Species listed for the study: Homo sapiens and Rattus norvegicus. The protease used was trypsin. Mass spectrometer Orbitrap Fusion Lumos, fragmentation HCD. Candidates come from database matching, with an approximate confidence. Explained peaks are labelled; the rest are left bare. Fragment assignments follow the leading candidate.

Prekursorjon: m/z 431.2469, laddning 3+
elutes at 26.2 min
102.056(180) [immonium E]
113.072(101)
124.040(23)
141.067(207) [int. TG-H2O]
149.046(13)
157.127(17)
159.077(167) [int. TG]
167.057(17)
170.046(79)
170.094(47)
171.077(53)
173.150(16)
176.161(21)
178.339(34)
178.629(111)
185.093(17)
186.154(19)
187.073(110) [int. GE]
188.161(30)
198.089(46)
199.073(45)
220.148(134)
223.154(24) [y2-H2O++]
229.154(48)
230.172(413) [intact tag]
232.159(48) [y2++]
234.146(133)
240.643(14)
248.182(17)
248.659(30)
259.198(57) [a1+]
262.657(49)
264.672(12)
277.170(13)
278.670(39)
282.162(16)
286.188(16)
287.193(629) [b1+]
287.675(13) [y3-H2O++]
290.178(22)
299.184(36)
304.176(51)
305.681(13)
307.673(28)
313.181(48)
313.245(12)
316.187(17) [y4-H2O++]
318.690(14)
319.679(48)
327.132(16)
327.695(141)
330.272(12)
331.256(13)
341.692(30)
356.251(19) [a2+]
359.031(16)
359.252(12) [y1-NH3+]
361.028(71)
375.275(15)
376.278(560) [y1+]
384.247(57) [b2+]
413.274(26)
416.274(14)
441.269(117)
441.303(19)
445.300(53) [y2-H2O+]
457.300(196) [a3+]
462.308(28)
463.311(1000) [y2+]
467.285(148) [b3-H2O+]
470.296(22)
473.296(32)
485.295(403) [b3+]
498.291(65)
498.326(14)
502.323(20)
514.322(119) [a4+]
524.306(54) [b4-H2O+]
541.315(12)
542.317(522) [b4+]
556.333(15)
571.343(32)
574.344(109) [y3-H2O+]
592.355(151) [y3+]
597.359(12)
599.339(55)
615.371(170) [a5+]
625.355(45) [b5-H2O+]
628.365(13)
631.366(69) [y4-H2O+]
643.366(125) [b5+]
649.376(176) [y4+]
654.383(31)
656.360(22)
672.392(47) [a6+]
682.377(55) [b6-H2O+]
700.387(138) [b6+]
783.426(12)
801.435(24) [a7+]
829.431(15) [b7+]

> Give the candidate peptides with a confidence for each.
(+229.16)-GPTGTGESK(+229.16)
How sure: 0.99

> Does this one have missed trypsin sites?
The peptide contains none.

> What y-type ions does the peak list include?
y1, y2, y3 and y4.

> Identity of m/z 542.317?
The signal at m/z 542.317 is annotated b4+: the first 4 residues (GPTG), charge 1+.

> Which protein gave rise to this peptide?
Transthyretin (TTR, P02766, Homo sapiens), residues 21 to 29.